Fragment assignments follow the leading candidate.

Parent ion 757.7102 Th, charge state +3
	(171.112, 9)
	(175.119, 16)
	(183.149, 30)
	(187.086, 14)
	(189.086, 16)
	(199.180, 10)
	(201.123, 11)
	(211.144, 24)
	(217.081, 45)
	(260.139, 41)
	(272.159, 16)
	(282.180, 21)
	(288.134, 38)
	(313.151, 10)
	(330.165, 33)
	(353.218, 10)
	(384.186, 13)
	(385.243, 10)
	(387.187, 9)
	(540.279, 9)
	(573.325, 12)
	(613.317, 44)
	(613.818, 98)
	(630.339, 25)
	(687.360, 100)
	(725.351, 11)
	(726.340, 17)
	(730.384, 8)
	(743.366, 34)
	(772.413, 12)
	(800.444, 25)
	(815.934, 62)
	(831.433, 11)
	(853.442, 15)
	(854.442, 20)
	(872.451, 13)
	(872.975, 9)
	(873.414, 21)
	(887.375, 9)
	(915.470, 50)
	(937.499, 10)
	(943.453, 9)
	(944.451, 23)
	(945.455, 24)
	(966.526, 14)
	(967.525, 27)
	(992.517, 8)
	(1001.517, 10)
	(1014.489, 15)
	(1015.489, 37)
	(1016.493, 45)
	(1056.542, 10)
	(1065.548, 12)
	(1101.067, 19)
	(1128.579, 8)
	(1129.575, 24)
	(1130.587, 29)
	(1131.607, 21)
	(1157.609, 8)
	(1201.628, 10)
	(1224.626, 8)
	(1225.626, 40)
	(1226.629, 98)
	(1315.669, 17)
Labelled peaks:
175.119 y1
630.339 y6
687.360 y7
800.444 y8
915.470 y9
387.187 b4
613.317 y6-17
Sequence: ADVTWDQAIENIDIGGPAMVR, probable, 90%
Formula: C98H155N27O33S | Precursor error: +3.8 ppm | Precursor neutral mass: 2270.109 Da

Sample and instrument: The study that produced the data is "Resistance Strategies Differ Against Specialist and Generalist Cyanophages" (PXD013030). Recorded for this sample: organism: Synechococcus; treatment: uninfected. Proteins were cut into peptides with trypsin. Instrument: Q Exactive (fragmentation by HCD).